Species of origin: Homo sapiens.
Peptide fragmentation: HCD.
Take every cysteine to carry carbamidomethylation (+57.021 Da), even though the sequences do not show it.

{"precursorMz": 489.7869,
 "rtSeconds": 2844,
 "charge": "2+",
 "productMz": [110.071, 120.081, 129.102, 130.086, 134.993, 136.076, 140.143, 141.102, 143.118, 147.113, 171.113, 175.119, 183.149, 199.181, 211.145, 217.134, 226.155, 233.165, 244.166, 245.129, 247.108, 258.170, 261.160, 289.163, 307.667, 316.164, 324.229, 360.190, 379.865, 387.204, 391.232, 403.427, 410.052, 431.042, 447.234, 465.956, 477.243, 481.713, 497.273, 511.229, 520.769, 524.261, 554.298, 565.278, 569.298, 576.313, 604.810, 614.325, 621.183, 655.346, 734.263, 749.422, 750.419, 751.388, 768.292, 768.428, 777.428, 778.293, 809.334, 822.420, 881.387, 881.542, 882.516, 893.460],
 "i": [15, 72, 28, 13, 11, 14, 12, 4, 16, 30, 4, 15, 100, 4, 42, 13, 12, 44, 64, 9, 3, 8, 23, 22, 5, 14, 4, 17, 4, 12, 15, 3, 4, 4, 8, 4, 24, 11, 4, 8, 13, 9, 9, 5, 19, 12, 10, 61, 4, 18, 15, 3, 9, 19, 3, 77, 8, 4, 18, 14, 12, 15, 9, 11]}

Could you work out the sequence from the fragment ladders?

Precursor record: m/z 489.7869 | charge 2+ | neutral mass 977.559 Da.

The y series goes from the C-terminus, and its starting value is water plus a proton (19.018):
y1 147.113: +128.095 = K
y2 244.166: +97.053 = P
y3 391.232: +147.066 = F
y4 554.298: +163.066 = Y
y5 655.346: +101.048 = T
y6 768.428: +113.082 = L/I
Taking the last y ion from MH+ leaves 210.14 = a gap (could be L/I + P, in either order)

b-ion ladder, read starting at the N-terminus, from a single proton (1.007):
b2 211.145: +210.138 = a gap (could be L/I + P, in either order)
b3 324.229: +113.084 = L/I

That gives <210.138>LTYFPK; these steps do not settle the rest. Each L may be isoleucine.

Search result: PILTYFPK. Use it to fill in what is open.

- PI: calculated 210.137, observed 210.138
Peptide mass: 977.559 Da (calculated).

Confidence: 0.99
Annotation: 120.081 -> immonium F, 129.102 -> y_1-H2O, 130.086 -> y_1-NH3, 136.076 -> immonium Y, 147.113 -> y_1, 183.149 -> a_2, 211.145 -> b_2, 217.134 -> int FP-CO, 226.155 -> y_2-H2O, 244.166 -> y_2, 245.129 -> int FP, 324.229 -> b_3, 391.232 -> y_3, 554.298 -> y_4, 655.346 -> y_5, 750.419 -> y_6-H2O, 768.428 -> y_6